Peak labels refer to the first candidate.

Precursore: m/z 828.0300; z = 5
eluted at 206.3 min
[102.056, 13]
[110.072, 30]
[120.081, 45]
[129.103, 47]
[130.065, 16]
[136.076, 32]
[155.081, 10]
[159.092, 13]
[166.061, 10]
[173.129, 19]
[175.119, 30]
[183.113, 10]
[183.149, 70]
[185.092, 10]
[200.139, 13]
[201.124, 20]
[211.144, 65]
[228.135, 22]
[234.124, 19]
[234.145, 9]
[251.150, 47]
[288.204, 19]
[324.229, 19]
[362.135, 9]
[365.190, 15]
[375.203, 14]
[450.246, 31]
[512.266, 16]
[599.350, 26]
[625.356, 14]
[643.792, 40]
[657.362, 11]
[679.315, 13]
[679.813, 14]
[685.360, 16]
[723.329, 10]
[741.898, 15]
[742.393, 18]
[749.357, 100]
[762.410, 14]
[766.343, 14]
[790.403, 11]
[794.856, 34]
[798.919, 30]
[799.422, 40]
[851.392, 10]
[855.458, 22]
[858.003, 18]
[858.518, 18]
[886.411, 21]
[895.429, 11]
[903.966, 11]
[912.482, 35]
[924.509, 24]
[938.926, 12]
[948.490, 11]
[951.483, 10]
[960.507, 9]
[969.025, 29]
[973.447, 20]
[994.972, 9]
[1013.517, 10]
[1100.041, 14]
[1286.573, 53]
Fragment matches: {"175.12": "y1", "450.25": "y3", "749.36": "y6", "886.41": "y7", "973.45": "y8", "1286.57": "y11", "643.79": "y11²⁺", "679.32": "y12²⁺", "766.34": "y14²⁺", "794.86": "y15²⁺", "851.39": "y16²⁺", "994.97": "y19²⁺", "1100.04": "y21²⁺", "251.15": "b2", "365.19": "b3", "512.27": "b4", "625.36": "b5", "924.51": "b8", "685.36": "b13²⁺", "741.90": "b14²⁺", "798.92": "b15²⁺", "855.46": "b16²⁺", "912.48": "b17²⁺", "969.03": "b18²⁺", "790.40": "b15-NH3²⁺", "903.97": "b17-NH3²⁺", "960.51": "b18-NH3²⁺", "155.08": "int. PG", "173.13": "int. LS-CO", "183.11": "int. LS-H2O", "183.15": "int. IP-CO", "185.09": "int. PS", "200.14": "int. LN-CO", "201.12": "int. LS", "211.14": "int. IP", "228.14": "int. LN", "324.23": "int. IPI", "375.20": "int. NFL", "102.06": "Imm-E", "110.07": "Imm-H", "120.08": "Imm-F", "679.81": "y12²⁺ 13C", "742.39": "b14²⁺ 13C", "799.42": "b15²⁺ 13C"}
Match: IHNFLKGNPGFSGLNLNIPILSSLGSSAPSESHPSDFQR at M+1, 0.90
Mods: none; Molecular formula: C184H284N52O57; Theoretical neutral mass: 4134.0923 Da; Backbone bonds with an ion: 22 of 38; Species: Homo sapiens; Neutral mass: 4135.114 Da (M+1 peak)

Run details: The origin of the sample is Homo sapiens. Sample conditions: material: peripheral blood mononuclear cells; treatment: inflammatory stimulation plus dexamethasone; extract: nuclear proteins; method: Q Exactive LC-MS/MS. The protein sample was treated with trypsin for digestion. Spectra were acquired by HCD fragmentation.